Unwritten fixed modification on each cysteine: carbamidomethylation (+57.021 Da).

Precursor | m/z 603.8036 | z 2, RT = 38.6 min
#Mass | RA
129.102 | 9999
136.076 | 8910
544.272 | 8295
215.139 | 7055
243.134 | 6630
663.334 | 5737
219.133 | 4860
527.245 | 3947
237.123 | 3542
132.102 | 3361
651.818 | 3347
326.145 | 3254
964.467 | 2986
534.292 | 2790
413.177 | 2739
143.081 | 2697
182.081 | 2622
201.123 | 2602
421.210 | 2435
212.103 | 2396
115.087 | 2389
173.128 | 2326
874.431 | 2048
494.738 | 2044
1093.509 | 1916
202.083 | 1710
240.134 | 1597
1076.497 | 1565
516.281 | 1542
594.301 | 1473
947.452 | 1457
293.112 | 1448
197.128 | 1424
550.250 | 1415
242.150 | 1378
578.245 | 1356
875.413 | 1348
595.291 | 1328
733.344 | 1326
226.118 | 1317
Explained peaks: y1 = 132.102, immonium Y = 136.076, y2-H2O = 201.123, internal-NS = 202.083, internal-PN = 212.103, a2 = 215.139, y2 = 219.133, b2 = 243.134, internal-YE = 293.112, internal-PNN = 326.145, internal-PNNS = 413.177, internal-EKY = 421.210, b8 2+ = 494.738, b4-H2O = 516.281, y5-NH3 = 527.245, b4 = 534.292, y5 = 544.272, internal-EKYE = 550.250, p-NH3 2+ = 595.291, b5 = 663.334, b7 = 874.431, y8-NH3 = 947.452, y8 = 964.467, y9-NH3 = 1076.497, y9 = 1093.509
Proposed peptide: IEKYEPNNSL, secure
Modified residues: none | Molecular formula: C53H83N13O19 | Calculated monoisotopic mass: 1205.5928 Da | Explained intensity: 69% | Backbone bonds with an ion: 7 of 9 | Organism: Homo sapiens | Neutral mass: 1205.593 Da | Residues whose order the peaks leave open: K3-Y4, P6-N7

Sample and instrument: Taxon: Homo sapiens. The sample: material: prefrontal cortex, sarkosyl-insoluble filament extract; clinical group: FTLD-TDP type C; extract: sarkosyl-insoluble, chymotrypsin digest; fraction: 1. The proteins were cleaved with chymotrypsin. Recorded with HCD fragmentation (instrument: Q Exactive Plus).